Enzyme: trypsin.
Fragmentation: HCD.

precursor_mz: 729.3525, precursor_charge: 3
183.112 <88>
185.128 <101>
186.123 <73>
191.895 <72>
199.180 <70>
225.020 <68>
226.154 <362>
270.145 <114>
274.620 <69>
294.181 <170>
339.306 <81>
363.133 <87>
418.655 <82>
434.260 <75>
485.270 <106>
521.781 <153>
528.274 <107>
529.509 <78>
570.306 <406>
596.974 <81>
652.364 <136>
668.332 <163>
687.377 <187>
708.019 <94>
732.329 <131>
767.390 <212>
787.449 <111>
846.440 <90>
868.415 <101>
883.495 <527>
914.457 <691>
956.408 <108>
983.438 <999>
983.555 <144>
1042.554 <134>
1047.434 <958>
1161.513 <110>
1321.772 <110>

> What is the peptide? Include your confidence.
M[Oxidation]LRAEDAEDPKFDISSAFK
Reliability: 99%

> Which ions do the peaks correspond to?
ion	m/z
y2	294.181
y3++	183.112
y5++	270.145
y6	652.364
y7	767.390
y8	914.457
y9	1042.554
y9++	521.781
y10++	570.306
b6	732.329
b9	1047.434
b6-CH4SO	668.332
b8-CH4SO	868.415
b9-CH4SO	983.438
prec-CH4SO+++	708.019
int(PK)	226.154